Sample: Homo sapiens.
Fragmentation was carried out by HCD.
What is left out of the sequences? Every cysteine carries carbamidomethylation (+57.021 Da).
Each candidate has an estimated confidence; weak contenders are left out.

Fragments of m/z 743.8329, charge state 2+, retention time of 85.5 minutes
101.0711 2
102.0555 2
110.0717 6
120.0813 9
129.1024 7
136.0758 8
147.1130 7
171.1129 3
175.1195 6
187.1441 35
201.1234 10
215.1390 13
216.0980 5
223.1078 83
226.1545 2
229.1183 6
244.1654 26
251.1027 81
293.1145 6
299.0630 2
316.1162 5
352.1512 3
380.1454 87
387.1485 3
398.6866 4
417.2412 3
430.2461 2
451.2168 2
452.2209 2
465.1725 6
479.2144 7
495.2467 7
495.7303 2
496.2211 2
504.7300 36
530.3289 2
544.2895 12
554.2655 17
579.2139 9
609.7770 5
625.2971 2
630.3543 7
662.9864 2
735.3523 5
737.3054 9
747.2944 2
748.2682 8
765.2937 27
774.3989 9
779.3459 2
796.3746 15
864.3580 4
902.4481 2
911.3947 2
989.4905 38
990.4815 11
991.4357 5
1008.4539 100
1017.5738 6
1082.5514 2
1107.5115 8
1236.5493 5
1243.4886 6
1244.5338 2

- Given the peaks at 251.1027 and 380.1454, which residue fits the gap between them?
  They sit 129.0427 apart, and that matches glutamate (E) (residue mass 129.0426).

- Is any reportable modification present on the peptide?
  None.

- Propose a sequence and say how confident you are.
  SYEVPDHDNWPK, near certain

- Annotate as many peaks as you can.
  102.0555 is imm. E | 110.0717 is imm. H | 129.1024 is y1-H2O | 136.0758 is imm. Y | 147.1130 is y1 | 201.1234 is internal EV-CO | 223.1078 is a2 | 226.1545 is y2-H2O | 229.1183 is internal EV | 244.1654 is y2 | 251.1027 is b2 | 293.1145 is internal YE | 352.1512 is a3 | 380.1454 is b3 | 398.6866 is y6 2+ | 430.2461 is y3 | 451.2168 is a4 | 465.1725 is internal PDHD | 479.2144 is b4 | 495.7303 is y8-H2O 2+ | 496.2211 is y8-NH3 2+ | 504.7300 is y8 2+ | 544.2895 is y4 | 554.2655 is y9 2+ | 579.2139 is internal PDHDN | 609.7770 is y10-H2O 2+ | 765.2937 is internal PDHDNW | 779.3459 is y6-NH3 | 796.3746 is y6 | 911.3947 is y7 | 991.4357 is y8-NH3 | 1008.4539 is y8

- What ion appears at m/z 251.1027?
  It is b2 at m/z 251.1027: the first 2 residues (SY), charge 1+.

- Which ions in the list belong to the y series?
  y1, y2, y3, y4, y6, y7, y8 and y9.

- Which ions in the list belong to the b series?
  b2, b3 and b4.

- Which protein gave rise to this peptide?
  Peroxisomal trans-2-enoyl-CoA reductase (PECR, Q9BY49), residues 271 to 282.